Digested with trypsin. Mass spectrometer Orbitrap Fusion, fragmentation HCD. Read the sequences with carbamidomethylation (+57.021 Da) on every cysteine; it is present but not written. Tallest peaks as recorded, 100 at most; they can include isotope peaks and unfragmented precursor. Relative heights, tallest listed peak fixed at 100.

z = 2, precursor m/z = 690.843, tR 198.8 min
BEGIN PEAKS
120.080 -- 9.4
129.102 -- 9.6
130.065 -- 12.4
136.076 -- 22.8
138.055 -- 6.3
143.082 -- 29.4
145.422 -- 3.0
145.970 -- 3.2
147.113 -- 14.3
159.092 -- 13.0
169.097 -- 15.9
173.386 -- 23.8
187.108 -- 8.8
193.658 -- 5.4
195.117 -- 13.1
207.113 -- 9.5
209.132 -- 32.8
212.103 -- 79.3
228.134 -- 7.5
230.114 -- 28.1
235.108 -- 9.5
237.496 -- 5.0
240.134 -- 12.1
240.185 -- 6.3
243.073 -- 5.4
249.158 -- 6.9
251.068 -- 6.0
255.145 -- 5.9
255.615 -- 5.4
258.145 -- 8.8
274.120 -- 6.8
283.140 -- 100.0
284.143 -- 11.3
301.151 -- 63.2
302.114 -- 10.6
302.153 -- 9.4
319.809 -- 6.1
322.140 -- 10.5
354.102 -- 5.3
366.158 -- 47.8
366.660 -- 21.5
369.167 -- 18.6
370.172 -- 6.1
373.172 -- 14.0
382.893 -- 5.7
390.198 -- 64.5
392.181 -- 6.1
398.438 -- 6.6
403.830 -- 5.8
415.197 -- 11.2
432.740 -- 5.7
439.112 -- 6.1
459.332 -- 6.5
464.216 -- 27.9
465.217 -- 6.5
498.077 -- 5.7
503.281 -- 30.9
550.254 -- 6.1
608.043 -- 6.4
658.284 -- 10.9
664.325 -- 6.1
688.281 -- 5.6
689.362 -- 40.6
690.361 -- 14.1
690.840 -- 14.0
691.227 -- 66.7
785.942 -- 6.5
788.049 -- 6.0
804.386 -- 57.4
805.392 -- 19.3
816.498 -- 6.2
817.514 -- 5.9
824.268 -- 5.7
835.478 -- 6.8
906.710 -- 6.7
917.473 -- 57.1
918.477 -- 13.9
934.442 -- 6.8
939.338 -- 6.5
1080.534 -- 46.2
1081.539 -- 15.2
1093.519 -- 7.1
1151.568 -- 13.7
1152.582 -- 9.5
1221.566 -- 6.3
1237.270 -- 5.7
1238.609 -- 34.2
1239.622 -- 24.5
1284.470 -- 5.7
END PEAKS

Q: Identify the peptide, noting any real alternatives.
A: [Carbamyl]-VSAYIDWINEK - 0.90

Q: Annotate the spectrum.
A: 147.113 is y1, 390.198 is y3, 503.281 is y4, 804.386 is y6, 917.473 is y7, 1080.534 is y8, 1151.568 is y9, 1238.609 is y10, 143.082 is b1, 230.114 is b2, 301.151 is b3, 464.216 is b4, 129.102 is y1-H2O, 258.145 is y2-H2O, 373.172 is y3-NH3, 1221.566 is y10-NH3, 212.103 is b2-H2O, 283.140 is b3-H2O, 690.840 is parent++, 207.113 is internal-AY-CO, 228.134 is internal-IN, 235.108 is internal-AY, 274.120 is internal-DW-CO, 302.114 is internal-DW, 322.140 is internal-SAY, 392.181 is internal-YID, 415.197 is internal-IDW, 136.076 is imm(Y), 159.092 is imm(W), 284.143 is b3-H2O iso1, 302.153 is b3 iso1, 465.217 is b4 iso1, 805.392 is y6 iso1, 918.477 is y7 iso1, 1081.539 is y8 iso1, 1239.622 is y10 iso1